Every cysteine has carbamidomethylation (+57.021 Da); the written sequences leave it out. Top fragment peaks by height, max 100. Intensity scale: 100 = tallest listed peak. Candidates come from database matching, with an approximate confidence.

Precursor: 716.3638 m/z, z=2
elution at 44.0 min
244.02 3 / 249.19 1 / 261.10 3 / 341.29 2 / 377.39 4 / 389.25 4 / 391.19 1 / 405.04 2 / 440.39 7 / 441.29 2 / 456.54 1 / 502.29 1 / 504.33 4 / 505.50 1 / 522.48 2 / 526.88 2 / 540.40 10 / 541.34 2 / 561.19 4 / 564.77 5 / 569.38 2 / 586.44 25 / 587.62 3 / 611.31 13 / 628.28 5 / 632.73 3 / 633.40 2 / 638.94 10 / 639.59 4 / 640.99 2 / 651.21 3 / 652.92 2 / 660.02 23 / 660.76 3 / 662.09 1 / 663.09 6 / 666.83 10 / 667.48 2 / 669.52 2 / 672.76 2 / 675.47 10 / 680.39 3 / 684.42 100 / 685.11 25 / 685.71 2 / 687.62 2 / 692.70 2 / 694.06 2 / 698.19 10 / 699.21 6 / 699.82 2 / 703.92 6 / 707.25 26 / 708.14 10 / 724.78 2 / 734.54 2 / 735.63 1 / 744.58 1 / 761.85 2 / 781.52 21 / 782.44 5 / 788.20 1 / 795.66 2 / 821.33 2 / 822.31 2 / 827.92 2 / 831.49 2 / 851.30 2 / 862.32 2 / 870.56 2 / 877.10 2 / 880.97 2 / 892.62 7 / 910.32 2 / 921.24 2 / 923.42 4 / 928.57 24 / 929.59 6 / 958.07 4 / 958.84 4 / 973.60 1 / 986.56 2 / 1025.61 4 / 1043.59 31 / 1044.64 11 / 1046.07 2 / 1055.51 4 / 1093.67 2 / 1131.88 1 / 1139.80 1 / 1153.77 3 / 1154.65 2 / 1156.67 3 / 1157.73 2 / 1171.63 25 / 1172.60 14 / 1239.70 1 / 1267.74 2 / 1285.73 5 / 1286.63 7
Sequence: IM[+15.9949]KDFGLAYTEK - 99%
Modified residues: oxidation on M2 | Chemical formula: C65H102N14O20S | Calculated monoisotopic mass: 1430.7116 Da | Backbone bonds with an ion: 10 of 11 | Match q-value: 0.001 | Stretches of unproven order: G6-L7
Identified fragments: 261.10 (b2+), 377.39 (y3+), 389.25 (b3+), 504.33 (b4+), 505.50 (b4+ M+1), 540.40 (y4+), 541.34 (y4+ M+1), 586.44 (y10++), 611.31 (y5+), 660.02 (y11++), 680.39 (a6+), 707.25 (precursor-H2O++), 781.52 (y7+), 782.44 (y7+ M+1), 892.62 (b8+), 928.57 (y8+), 929.59 (y8+ M+1), 1025.61 (y9-H2O+), 1043.59 (y9+), 1044.64 (y9+ M+1), 1055.51 (b9+), 1156.67 (b10+), 1157.73 (b10+ M+1), 1171.63 (y10+), 1172.60 (y10+ M+1), 1285.73 (b11+)

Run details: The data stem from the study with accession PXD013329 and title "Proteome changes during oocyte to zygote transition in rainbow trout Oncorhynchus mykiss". Biological source: Oncorhynchus mykiss. Sample details: material: egg; extract: 1% SDS lysate, in-gel trypsin digest. The digest was prepared with trypsin. Mass spectrometer: LTQ Orbitrap Elite. Fragmentation method: CID. Expect fragment mass errors of up to 0.5 m/z.